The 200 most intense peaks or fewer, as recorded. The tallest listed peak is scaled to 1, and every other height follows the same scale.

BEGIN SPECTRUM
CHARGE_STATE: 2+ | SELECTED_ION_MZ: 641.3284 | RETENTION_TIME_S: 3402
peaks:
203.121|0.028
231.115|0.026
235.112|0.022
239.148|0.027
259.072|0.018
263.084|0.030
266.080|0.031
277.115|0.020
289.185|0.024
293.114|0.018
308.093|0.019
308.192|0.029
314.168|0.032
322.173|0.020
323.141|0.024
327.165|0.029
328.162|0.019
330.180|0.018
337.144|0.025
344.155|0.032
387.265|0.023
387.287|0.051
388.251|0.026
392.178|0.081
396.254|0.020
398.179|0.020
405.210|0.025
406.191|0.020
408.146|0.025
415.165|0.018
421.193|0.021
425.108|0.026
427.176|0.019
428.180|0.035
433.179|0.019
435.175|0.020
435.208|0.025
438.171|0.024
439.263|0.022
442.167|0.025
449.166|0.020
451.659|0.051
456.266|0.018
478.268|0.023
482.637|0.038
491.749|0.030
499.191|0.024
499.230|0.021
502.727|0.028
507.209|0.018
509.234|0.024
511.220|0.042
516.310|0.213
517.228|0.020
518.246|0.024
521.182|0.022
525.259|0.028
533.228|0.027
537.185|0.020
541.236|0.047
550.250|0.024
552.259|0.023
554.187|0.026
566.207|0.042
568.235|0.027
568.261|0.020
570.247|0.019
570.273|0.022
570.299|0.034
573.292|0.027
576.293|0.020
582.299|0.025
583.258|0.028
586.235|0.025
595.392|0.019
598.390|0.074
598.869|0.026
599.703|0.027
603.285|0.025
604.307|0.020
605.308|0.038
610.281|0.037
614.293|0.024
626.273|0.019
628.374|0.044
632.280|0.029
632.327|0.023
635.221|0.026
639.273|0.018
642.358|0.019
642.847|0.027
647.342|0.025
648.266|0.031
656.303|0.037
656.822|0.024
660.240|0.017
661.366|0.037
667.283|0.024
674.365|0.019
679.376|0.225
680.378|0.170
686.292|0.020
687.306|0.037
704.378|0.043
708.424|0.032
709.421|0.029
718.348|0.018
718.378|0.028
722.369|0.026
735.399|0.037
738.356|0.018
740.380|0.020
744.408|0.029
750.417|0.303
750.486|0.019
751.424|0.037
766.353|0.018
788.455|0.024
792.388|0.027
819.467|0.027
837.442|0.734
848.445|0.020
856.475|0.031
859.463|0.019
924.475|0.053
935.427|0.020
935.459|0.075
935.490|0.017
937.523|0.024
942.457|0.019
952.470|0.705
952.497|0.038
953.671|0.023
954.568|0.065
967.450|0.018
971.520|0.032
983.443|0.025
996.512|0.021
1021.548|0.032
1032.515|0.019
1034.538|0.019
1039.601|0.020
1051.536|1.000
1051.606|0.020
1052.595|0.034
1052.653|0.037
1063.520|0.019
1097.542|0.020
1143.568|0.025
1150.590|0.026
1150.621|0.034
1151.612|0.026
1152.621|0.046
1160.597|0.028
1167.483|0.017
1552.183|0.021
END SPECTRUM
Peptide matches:
  MVVDSAYEVIR	0.99
PTMs: none
Chemical formula: C56H92N14O18S
Theoretical neutral mass: 1280.6435 Da
Intensity explained: 52%
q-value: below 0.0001
Peaks accounted for: 387.265: y3 +VIR | 516.310: y4 +E | 679.376: y5 +Y | 750.417: y6 +A | 837.442: y7 +S | 952.470: y8 +D | 1051.536: y9 +V | 1150.621: y10 +V | 231.115: b2 +MV | 330.180: b3 +V | 603.285: b6 +DSA | 766.353: b7 +Y | 661.366: y5-H2O | 935.459: y8-NH3 | 203.121: a2 | 632.327: precursor-H2O++ | 293.114: internal YE | 314.168: internal VVD | 392.178: internal YEV | 680.378: y5 isotope | 751.424: y6 isotope

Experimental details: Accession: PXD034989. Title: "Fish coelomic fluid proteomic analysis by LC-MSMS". Protease for the digest: trypsin. Measured on timsTOF Pro.